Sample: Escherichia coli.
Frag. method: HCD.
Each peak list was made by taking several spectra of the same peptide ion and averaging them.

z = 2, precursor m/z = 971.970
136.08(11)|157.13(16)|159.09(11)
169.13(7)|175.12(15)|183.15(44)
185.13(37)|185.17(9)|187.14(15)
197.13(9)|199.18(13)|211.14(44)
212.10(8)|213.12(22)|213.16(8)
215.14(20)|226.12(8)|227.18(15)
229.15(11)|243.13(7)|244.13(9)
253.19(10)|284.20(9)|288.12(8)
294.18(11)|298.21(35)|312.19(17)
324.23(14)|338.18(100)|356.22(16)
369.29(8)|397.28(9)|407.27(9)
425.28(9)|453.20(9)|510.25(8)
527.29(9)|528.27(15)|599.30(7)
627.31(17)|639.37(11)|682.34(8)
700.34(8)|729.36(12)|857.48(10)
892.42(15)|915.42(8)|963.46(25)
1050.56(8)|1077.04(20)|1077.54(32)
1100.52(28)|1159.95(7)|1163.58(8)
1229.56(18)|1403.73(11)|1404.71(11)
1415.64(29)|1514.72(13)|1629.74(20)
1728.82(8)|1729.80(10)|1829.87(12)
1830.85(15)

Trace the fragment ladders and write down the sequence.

Precursor at m/z 971.970 and 2+, hence neutral mass 1941.925 Da.

From the C-terminus, the y series, with water plus one proton (19.018) as its origin:
y1 175.12: +156.10 = R
y2 338.18: +163.06 = Y
y? 729.36: +391.18 = an unread stretch
y? 892.42: +163.06 = Y
y? 963.46: +71.04 = A
y? 1100.52: +137.06 = H
y? 1229.56: +129.04 = E
y? 1415.64: +186.08 = W
y? 1514.72: +99.08 = V
y? 1629.74: +115.02 = D
y? 1728.82: +99.08 = V
y? 1829.87: +101.05 = T
Mass difference, last y ion to MH+: 113.06 = L/I

The steps fix LTVDVWEHAY[391.18]YR, where a mass stands for residues that they leave open. L = Leu or Ile.

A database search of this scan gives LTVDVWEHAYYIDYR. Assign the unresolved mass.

Gap 391.18 -> YID (391.174)
The whole peptide comes to 1941.926 Da, against 1941.925 measured.

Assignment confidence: 0.99
Peak identities:
136.08 immonium Y
159.09 immonium W
175.12 y1
187.14 a2
197.13 b2-H2O
215.14 b2
338.18 y2
729.36 y5
892.42 y6
915.42 y14++
963.46 y7
1100.52 y8
1229.56 y9
1415.64 y10
1514.72 y11
1629.74 y12
1728.82 y13
1729.80 y13 isotope
1829.87 y14
1830.85 y14 isotope